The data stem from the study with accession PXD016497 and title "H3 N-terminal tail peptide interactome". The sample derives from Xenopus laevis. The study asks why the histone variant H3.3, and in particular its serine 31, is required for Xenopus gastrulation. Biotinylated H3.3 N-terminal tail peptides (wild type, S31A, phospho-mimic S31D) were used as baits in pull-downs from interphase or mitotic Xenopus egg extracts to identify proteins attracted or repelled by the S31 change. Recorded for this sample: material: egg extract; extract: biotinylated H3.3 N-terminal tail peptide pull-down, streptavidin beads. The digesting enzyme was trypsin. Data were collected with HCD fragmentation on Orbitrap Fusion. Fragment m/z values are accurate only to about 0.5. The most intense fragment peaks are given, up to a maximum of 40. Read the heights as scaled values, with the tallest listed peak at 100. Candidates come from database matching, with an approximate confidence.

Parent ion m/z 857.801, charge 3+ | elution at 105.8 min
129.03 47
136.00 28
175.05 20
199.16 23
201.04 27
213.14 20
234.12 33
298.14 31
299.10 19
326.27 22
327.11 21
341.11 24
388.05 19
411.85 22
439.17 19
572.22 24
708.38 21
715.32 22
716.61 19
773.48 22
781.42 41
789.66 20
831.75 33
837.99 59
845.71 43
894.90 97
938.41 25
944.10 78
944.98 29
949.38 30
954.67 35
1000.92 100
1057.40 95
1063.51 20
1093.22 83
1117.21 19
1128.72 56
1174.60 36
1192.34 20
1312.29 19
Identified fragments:
ion	m/z
y17++	1000.92
y15++	894.90
y18++	1057.40
y16++	944.10
y14++	837.99
y1-H2O+	129.03
y13++	781.42
b17++	954.67
y2+	234.12
y8+	949.38
b6+	572.22
y21++	1192.34
y12++	716.61
b4+	388.05
Best hit: TSQAALLVLLEQELIERSDVESK
Conf.: 50%
Next best: TSQAALLVLLEQEIIERSDVESK (50%)
The sequence fits with Ile and with Leu.
Measured neutral mass: 2570.381 Da